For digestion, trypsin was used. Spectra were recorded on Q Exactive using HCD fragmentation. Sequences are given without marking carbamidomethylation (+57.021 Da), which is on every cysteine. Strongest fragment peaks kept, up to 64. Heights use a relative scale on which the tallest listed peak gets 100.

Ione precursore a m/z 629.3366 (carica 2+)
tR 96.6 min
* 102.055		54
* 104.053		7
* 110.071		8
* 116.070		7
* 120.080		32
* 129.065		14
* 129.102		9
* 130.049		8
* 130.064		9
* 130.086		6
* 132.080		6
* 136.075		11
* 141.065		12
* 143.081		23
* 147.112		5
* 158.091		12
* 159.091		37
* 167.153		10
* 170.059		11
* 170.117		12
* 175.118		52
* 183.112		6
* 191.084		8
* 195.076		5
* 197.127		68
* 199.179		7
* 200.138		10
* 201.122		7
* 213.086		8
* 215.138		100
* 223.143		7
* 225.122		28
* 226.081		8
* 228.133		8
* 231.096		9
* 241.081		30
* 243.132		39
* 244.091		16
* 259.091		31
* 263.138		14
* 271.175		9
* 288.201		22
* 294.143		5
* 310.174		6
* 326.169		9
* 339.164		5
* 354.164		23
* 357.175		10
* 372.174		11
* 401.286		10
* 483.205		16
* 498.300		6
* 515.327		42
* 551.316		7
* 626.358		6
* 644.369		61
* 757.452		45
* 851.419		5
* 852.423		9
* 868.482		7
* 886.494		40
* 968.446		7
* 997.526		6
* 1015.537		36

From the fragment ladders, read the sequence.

Neutral precursor mass: 1256.659 Da, from m/z 629.3366 at charge 2+.

Series: y; read from: C-terminus; start: water plus a proton (19.018):
y1 175.118: +156.100 = R
y2 288.201: +113.083 = L/I
y3 401.286: +113.085 = L/I
y4 515.327: +114.041 = N
y5 644.369: +129.042 = E
y6 757.452: +113.083 = L/I
y7 886.494: +129.042 = E
y8 1015.537: +129.043 = E
From the last y ion to the whole peptide (MH+): 242.13 = a gap that may be E + L/I, or K + N (this step gives no order)

b series, N-terminal residue first, counted from a proton (1.007):
b2 243.132: +242.125 = a gap that may be E + L/I, or K + N (this step gives no order)
b3 372.174: +129.042 = E

That gives {242.125}EELENLLR; these steps do not settle the rest. L is written for L/I.

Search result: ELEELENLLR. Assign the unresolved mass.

242.125: EL, 242.127 by calculation
Whole peptide: calculated 1256.661 Da, measured 1256.659.

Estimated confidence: 99%
Ions assigned:
m/z 102.055: a1
m/z 158.091: y1-NH3
m/z 175.118: y1
m/z 200.138: NL-CO internal
m/z 215.138: a2
m/z 225.122: b2-H2O
m/z 226.081: EN-H2O internal
m/z 228.133: NL internal
m/z 231.096: EE-CO internal
m/z 241.081: EE-H2O internal
m/z 243.132: b2
m/z 244.091: EN internal
m/z 259.091: EE internal
m/z 271.175: y2-NH3
m/z 288.201: y2
m/z 339.164: LEN-H2O internal
m/z 354.164: b3-H2O
m/z 357.175: LEN internal
m/z 372.174: b3
m/z 401.286: y3
m/z 483.205: b4-H2O
m/z 498.300: y4-NH3
m/z 515.327: y4
m/z 626.358: y5-H2O
m/z 644.369: y5
m/z 757.452: y6
m/z 868.482: y7-H2O
m/z 886.494: y7
m/z 997.526: y8-H2O
m/z 1015.537: y8